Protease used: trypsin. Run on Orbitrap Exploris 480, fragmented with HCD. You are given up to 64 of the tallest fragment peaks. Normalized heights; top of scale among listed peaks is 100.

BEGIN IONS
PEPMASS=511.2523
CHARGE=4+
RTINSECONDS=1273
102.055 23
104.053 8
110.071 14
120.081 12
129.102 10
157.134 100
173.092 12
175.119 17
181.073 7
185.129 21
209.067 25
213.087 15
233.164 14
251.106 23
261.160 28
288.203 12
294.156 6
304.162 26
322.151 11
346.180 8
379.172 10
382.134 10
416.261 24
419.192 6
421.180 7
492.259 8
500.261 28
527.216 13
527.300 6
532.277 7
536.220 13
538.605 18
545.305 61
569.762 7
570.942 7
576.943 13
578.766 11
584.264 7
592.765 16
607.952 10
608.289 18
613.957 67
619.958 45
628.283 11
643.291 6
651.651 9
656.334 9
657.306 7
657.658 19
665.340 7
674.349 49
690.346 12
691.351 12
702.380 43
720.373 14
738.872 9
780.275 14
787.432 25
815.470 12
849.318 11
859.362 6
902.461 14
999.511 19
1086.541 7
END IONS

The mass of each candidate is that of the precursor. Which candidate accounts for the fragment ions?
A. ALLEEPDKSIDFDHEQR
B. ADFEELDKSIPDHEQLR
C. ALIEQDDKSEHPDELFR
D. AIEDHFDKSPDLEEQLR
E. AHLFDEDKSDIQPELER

(D)
The b and y ions that match come to 5 for A, 5 for B, 4 for C, 19 for D and 7 for E.

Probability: 0.99
Interpreted peaks: 157.134 a2 | 545.305 y4 | 674.349 y5 | 619.958 y15(3+) | 500.261 y8(2+) | 787.432 y6 | 416.261 y3 | 102.055 imm E | 185.129 b2 | 999.511 y8 | 657.658 y16(3+) | 538.605 y13(3+) | 175.119 y1 | 213.087 int PD | 110.071 imm H | 902.461 y7 | 576.943 y14(3+) | 288.203 y2 | 120.081 imm F | 628.283 b11(2+) | 382.134 int EDH | 656.334 y5-H2O | 738.872 y12(2+) | 1086.541 y9 | 665.340 y11(2+) | 419.192 b11(3+) | 527.300 y4-H2O